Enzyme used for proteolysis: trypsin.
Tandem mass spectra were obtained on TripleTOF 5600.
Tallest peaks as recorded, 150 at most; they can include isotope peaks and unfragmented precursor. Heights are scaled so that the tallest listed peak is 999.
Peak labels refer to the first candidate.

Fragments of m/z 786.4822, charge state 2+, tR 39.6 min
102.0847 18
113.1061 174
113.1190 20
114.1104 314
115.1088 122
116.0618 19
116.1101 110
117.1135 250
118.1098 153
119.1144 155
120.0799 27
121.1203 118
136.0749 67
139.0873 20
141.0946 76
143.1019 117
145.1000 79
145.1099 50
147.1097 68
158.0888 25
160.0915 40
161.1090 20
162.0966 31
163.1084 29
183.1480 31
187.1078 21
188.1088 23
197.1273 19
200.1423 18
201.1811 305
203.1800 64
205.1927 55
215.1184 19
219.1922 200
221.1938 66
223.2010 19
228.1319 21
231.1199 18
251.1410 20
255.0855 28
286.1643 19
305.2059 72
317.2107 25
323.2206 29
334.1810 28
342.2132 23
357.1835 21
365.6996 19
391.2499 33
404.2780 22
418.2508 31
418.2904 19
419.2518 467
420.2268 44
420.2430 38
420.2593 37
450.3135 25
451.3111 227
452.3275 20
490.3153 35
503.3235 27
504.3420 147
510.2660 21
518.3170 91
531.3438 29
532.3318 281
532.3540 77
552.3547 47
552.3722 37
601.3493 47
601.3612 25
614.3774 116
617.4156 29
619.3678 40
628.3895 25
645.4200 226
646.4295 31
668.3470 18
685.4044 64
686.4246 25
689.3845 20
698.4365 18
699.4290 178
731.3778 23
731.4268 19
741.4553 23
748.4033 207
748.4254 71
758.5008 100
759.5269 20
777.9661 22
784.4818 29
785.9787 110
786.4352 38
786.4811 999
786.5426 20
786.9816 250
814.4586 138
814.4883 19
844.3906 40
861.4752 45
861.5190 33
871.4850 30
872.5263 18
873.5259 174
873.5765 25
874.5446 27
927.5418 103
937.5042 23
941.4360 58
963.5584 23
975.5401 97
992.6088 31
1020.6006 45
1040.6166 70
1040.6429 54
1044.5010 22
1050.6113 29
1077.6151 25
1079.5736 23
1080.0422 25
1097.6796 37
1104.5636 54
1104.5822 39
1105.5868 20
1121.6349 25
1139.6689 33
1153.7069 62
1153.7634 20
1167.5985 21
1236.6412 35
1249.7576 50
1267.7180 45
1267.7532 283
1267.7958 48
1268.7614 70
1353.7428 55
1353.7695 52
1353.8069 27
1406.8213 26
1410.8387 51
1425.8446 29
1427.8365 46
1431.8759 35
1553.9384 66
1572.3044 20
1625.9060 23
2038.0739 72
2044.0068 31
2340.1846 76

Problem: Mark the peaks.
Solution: y1 = 451.31, y2 = 552.37, y3 = 699.43, y4 = 814.46, y5 = 927.54, y6 = 1040.62, y7 = 1153.71, b1 = 419.25, b2 = 532.33, b3 = 645.42, b4 = 758.50, b5 = 873.53, b6 = 1020.60, b7 = 1121.63, b3-NH3 = 628.39, a1 = 391.25, a2 = 504.34, a3 = 617.42, p-NH3^2 = 777.97, p^2 = 786.48, reporter = 113.11, reporter = 113.12, reporter = 114.11, reporter = 115.11, reporter = 116.11, reporter = 117.11, reporter = 118.11, reporter = 119.11, reporter = 121.12, b1 13C = 420.26, b3 13C = 646.43, p^2 13C = 786.98

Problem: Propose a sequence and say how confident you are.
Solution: [iTRAQ8plex]-NILIDFTK[iTRAQ8plex] (99%)

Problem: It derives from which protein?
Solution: Hexokinase-1 (Hk1, P17710), residues 812 to 819 (other genes whose proteins hold it: 1).

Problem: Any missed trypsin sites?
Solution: Missed sites: 0.

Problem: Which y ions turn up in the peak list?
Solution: y1, y2, y3, y4, y5, y6 and y7.

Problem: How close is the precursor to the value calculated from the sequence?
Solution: The calculated m/z equals 786.4845; accordingly, the error equals -2.9 ppm.